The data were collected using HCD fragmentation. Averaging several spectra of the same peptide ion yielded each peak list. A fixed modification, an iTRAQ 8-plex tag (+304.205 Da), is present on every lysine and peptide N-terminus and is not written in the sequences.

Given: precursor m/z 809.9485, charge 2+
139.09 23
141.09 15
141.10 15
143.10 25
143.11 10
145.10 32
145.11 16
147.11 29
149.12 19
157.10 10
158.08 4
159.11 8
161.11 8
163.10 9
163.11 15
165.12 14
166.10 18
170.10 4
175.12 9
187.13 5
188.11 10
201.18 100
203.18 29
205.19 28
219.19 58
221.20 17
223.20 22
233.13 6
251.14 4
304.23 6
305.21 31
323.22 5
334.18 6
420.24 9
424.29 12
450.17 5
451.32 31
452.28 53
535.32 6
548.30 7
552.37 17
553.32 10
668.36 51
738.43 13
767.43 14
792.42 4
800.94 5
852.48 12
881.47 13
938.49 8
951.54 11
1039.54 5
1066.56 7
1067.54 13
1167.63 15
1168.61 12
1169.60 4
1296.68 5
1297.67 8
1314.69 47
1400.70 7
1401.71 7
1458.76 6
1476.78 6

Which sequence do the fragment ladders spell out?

The precursor's neutral mass is 1617.882 Da, given m/z 809.9485 and charge 2+.

y-ion series, C-terminus onward, starting at 19.018 (water plus a proton):
y1 451.32: +432.30 = K(+304.21)
y2 552.37: +101.05 = T
y? 738.43: +186.06 = a gap consistent with W, or A + D, or E + G
y? 852.48: +114.05 = N
y? 951.54: +99.06 = V
y? 1066.56: +115.02 = D
y? 1167.63: +101.07 = T
Going from the last y ion to the whole peptide (MH+): 451.26 = F with the terminal +304.21

Start at 1.007 (a proton) and follow the b series from the N-terminus:
b1 452.28: +451.27 = F with the terminal +304.21
b3 668.36: +216.08 = a gap consistent with C + L/I, or D + T, or E + S
b4 767.43: +99.07 = V
b5 881.47: +114.04 = N
b6 938.49: +57.02 = G
b7 1067.54: +129.05 = E
Between the last b ion and the whole peptide (MH+ - H2O): 533.34 = a gap consistent with K(+304.21) + T

The sequence assigned to this spectrum is FTDVNGETK, and its computed mass is 1617.882 Da.

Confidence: firm, 99%
Peaks accounted for: [(305.21, "tag ion"), (424.29, "a(1)"), (451.32, "y(1)"), (452.28, "b(1)"), (535.32, "b(2)-H2O"), (552.37, "y(2)"), (668.36, "b(3)"), (738.43, "y(4)"), (767.43, "b(4)"), (800.94, "parent-H2O^2"), (852.48, "y(5)"), (881.47, "b(5)"), (938.49, "b(6)"), (951.54, "y(6)"), (1039.54, "a(7)"), (1066.56, "y(7)"), (1067.54, "b(7)"), (1167.63, "y(8)"), (1168.61, "y(8) M+1"), (1169.60, "y(8) M+2")]